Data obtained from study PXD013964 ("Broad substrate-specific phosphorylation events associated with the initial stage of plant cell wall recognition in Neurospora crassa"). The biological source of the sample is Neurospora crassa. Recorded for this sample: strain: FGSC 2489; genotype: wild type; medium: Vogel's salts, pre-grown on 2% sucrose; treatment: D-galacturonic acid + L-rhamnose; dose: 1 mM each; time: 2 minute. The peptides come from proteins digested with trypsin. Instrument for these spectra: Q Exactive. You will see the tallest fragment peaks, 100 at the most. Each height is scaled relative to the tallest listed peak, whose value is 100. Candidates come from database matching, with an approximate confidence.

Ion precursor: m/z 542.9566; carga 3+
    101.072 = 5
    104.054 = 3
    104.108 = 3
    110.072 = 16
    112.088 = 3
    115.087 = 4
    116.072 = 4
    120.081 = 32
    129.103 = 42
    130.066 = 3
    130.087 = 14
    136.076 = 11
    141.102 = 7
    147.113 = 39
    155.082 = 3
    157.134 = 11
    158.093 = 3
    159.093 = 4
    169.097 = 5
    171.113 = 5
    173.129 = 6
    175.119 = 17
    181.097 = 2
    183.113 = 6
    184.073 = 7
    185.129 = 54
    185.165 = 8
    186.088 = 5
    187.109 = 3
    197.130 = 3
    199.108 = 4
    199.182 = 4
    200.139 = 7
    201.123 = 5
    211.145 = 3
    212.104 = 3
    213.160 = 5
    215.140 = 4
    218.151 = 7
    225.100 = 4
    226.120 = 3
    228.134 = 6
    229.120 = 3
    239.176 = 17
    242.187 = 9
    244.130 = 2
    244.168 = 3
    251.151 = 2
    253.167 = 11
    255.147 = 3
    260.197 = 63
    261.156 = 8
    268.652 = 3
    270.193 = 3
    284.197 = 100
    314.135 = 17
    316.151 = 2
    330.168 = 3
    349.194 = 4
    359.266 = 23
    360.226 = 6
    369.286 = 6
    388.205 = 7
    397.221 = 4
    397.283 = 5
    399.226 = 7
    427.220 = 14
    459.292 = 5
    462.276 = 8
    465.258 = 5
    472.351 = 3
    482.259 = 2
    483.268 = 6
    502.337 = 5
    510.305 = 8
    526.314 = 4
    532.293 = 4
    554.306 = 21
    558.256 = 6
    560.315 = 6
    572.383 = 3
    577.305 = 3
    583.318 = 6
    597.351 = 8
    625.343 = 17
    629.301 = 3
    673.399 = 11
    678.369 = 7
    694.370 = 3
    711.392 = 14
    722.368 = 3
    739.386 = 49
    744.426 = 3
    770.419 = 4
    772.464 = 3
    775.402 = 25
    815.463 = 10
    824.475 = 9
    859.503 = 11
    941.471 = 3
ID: RPAASAANLPTDLMAK (confidence 99%)
Mass error: -4.9 ppm
Backbone bonds with an ion: 10 of 15
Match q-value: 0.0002
From protein: mitogen-activated protein kinase kinase (os-5, V5IQK3)
Protein positions: 91-106
Protein's organism: Neurospora crassa
Observed mass: 1625.848 Da
Peak labels: {"y1": 147.113, "y2": 218.151, "y3": 349.194, "y4": 462.276, "y5": 577.305, "y7": 775.402, "y7(2+)": 388.205, "b5": 483.268, "b6": 554.306, "b7": 625.343, "b8": 739.386, "y1-18": 129.103, "y1-17": 130.087, "y2-18": 200.139, "y2-17": 201.123, "b5-18": 465.258, "b6-18(2+)": 268.652, "a6": 526.314, "a7": 597.351, "a8": 711.392, "int PTD": 314.135, "int TDL": 330.168, "int LPTD": 427.220, "int PTDLMA": 629.301, "M immonium": 104.054, "R-17 immonium": 112.088}